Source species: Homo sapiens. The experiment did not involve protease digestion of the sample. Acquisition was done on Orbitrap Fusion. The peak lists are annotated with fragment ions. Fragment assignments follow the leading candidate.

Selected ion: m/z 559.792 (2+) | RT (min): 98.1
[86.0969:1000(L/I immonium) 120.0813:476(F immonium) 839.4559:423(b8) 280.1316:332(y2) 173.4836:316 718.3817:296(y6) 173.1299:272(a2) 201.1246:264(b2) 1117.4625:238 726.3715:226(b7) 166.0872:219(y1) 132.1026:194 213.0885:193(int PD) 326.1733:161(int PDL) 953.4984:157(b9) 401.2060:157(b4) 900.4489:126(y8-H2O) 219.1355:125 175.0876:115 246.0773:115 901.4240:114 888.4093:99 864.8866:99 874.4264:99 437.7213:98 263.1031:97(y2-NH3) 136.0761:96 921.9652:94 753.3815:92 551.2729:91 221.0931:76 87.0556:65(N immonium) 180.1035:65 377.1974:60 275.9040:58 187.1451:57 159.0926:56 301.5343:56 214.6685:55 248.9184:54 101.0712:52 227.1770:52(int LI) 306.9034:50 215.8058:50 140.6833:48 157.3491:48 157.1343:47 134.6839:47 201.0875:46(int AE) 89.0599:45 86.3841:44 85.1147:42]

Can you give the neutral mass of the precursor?
1117.569 Da, calculated as (m/z − 1.00728) × 2.

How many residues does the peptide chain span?
Residue count: 10.

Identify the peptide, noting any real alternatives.
SLAEPDLINF
How sure: 0.99

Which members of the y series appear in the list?
y1, y2 and y6.

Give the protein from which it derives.
DENN domain-containing protein 4C (DENND4C, Q5VZ89), residues 1576 to 1585.